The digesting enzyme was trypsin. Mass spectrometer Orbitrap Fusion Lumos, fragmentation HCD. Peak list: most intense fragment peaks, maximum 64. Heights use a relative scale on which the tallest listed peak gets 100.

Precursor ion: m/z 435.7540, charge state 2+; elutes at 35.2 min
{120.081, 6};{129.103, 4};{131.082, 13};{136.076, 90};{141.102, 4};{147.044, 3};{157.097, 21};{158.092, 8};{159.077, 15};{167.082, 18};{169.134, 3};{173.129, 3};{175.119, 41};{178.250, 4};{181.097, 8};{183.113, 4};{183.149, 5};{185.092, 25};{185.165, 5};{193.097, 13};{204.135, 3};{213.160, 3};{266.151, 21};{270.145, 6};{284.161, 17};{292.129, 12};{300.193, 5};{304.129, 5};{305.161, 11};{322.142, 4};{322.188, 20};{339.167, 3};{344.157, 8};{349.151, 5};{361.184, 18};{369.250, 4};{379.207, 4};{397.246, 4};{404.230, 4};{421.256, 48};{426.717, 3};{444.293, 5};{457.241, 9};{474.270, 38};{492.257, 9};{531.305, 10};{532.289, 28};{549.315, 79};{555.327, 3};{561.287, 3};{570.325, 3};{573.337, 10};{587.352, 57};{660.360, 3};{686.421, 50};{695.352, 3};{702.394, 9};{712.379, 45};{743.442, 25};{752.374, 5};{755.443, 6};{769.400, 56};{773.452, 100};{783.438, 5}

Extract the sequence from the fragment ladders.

Neutral precursor mass: 869.493 Da, from m/z 435.7540 at charge 2+.

y-ion series, C-terminus onward, starting at 19.018 (water plus a proton):
y1 175.119: +156.101 = R
y ion 361.184: +186.065 = a gap, perhaps W, or A + D, or E + G
y ion 474.270: +113.086 = L/I
y ion 587.352: +113.082 = L/I
y ion 686.421: +99.069 = V
y ion 773.452: +87.031 = S
Going from the last y ion to the whole peptide (MH+): 97.05 = P

For the b series, read from the N-terminus and start from a proton (1.007):
b2 185.092: +184.085 = a gap, perhaps P + S
b3 284.161: +99.069 = V
b4 397.246: +113.085 = L/I

Result: PSVLL<gap 186.065>R, incomplete where a mass is shown. L = Leu or Ile.

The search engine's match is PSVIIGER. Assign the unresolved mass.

186.065 = GE (calculated 186.064)
The whole peptide comes to 869.497 Da, against 869.493 measured.

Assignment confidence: 99%
Fragment ions:
m/z 157.097: a(2)
m/z 158.092: y(1)-NH3
m/z 167.082: b(2)-H2O
m/z 175.119: y(1)
m/z 185.092: b(2)
m/z 185.165: int(VI-CO)
m/z 213.160: int(VI)
m/z 266.151: b(3)-H2O
m/z 284.161: b(3)
m/z 300.193: int(SVI)
m/z 344.157: y(3)-NH3
m/z 361.184: y(3)
m/z 369.250: a(4)
m/z 397.246: b(4)
m/z 457.241: y(4)-NH3
m/z 474.270: y(4)
m/z 570.325: y(5)-NH3
m/z 587.352: y(5)
m/z 686.421: y(6)
m/z 755.443: y(7)-H2O
m/z 773.452: y(7)